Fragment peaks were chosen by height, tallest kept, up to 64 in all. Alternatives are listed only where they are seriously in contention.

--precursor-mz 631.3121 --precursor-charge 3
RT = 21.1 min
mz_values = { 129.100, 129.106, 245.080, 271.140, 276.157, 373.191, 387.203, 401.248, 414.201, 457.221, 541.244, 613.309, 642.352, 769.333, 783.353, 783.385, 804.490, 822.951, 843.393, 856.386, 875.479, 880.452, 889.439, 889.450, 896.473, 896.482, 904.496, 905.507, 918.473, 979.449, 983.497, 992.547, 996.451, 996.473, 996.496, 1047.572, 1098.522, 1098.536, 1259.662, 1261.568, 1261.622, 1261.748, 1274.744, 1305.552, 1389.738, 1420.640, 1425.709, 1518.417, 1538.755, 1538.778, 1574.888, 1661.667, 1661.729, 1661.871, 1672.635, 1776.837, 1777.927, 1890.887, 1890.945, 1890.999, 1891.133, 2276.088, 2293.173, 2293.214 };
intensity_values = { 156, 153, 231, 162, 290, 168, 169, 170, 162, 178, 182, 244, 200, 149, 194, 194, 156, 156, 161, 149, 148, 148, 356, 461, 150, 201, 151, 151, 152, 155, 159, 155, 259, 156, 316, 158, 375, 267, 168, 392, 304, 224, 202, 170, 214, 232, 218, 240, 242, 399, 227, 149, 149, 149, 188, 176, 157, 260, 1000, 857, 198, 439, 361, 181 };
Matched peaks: 276.157 is y2; 996.473 is y8; 1538.755 is y13; 783.353 is b7; 896.473 is b8; 983.497 is b9; 1098.522 is b10; 1261.568 is b11; 387.203 is y3-NH3; 613.309 is y5-H2O; 979.449 is y8-NH3; 541.244 is b10-NH3(2+)
What it could be: {"[Gln->pyro-Glu]-QLEDGRTLSDYNIQKE": "probable"}
Modified residues: cyclisation to pyroglutamate on the N-terminus
Calculated monoisotopic mass: 1890.8959 Da
Precursor error: +9.8 ppm
Matched intensity: 18%

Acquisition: Species of origin: Homo sapiens. The peptides were not produced by a protease digestion step. The spectra were recorded on TripleTOF 5600.